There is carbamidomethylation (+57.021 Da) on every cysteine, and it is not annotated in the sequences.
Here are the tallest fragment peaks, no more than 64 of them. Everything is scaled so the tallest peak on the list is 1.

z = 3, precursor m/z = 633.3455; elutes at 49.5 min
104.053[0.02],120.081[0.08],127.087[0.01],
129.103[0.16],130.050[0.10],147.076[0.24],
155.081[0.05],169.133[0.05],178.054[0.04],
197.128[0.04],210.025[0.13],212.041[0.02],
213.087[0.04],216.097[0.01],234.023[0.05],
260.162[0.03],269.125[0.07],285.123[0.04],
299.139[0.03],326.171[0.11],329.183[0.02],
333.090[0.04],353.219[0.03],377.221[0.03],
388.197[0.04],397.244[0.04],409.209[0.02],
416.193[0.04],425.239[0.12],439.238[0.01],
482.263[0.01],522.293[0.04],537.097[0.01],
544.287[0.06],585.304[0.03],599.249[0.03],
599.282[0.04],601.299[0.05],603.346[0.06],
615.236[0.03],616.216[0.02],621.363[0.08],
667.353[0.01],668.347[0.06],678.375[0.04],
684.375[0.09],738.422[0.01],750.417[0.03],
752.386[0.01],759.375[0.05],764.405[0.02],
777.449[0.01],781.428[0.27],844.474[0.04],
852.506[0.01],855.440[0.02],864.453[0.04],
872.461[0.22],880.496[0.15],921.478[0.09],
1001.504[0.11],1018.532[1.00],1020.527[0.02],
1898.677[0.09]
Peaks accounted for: 147.076 is y(1) +Q, 260.162 is y(2) +L, 603.346 is y(5) +KSQ, 750.417 is y(6) +F, 864.453 is y(7) +N, 921.478 is y(8) +G, 1018.532 is y(9) +P, 668.347 is b(6), 781.428 is b(7) +L, 880.496 is b(8) +V, 130.050 is y(1)-NH3, 1001.504 is y(9)-NH3, 439.238 is b(4)-NH3, 764.405 is b(7)-NH3, 852.506 is a(8), 127.087 is int(PG-CO), 155.081 is int(PG), 169.133 is int(PV-CO), 197.128 is int(PV), 213.087 is int(PD), 216.097 is int(SQ), 269.125 is int(PGN), 326.171 is int(PDL), 329.183 is int(SQL), 409.209 is int(PVPD), 416.193 is int(PGNF), 425.239 is int(VPDL), 522.293 is int(PVPDL), 544.287 is int(PGNFK), 621.363 is int(PVPDLV), 104.053 is immonium M, 120.081 is immonium F
Top hit: MKPVPDLVPGNFKSQLQ (98%)
PTMs: none
Chemical formula: C86H140N22O24S
Calculated mass: 1897.0132 Da
Matched intensity: 67%
Bond coverage: 9 of 16
Protein's organism: Homo sapiens
Precursor neutral mass: 1897.015 Da

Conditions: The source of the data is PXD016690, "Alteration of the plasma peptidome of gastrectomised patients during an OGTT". The biological material was derived from Homo sapiens. Digestion protocol: none (no protease). Instrument = Q Exactive.